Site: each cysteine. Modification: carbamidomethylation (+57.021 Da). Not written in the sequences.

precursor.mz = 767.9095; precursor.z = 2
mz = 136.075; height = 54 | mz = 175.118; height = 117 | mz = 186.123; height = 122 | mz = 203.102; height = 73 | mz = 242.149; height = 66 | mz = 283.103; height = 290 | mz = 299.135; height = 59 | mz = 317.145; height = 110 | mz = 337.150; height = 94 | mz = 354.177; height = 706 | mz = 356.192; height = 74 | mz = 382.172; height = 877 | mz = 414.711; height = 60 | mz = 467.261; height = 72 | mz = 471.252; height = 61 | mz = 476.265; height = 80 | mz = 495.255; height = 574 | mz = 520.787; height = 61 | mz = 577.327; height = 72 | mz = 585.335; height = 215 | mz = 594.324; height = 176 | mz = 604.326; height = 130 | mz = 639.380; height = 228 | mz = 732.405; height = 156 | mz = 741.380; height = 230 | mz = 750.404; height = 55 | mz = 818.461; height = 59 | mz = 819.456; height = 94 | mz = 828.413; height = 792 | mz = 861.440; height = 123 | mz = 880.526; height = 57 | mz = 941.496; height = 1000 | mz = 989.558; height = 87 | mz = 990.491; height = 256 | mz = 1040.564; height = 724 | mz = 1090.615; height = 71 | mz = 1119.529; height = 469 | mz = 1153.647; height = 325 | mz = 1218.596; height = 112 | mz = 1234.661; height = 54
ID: [Gln->pyro-Glu]-QGNVLVISHQAVMR - very strong
Modifications: cyclisation to pyroglutamate on the N-terminus; Chemical formula: C66H111N21O19S; Calculated mass: 1533.8086 Da; Error: -2.7 ppm; Share of listed intensity explained: 70%; Backbone bonds with an ion: 9 of 13; From protein: 6-phosphofructo-2-kinase/fructose-2,6-bisphosphatase 2 (PFKFB2, O60825); Position in protein: 383-396; Measured neutral mass: 1533.804 Da; Residues whose order the peaks leave open: Q1-N3, A11-M13
Fragment matches: y1 = 175.118; b3 = 283.103; a4 = 354.177; b4 = 382.172; y7 2+ = 414.711; a5 = 467.261; y8 2+ = 471.252; y4 = 476.265; b5 = 495.255; y9 2+ = 520.787; y10 2+ = 577.327; b6 = 594.324; y5 = 604.326; y6 = 741.380; y7 = 828.413; y8 = 941.496; y9 = 1040.564; y10 = 1153.647

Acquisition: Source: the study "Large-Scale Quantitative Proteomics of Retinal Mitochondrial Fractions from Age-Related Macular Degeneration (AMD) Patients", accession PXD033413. Organism: Homo sapiens. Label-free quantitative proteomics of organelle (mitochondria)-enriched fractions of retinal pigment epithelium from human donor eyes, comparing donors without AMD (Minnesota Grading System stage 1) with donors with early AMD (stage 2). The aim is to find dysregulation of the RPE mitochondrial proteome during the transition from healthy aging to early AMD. Conditions of this sample: material: retinal pigment epithelium, organelle-enriched fraction; clinical group: early AMD (Minnesota Grading System stage 2). Proteolysis: trypsin. Which instrument? Orbitrap Fusion Lumos.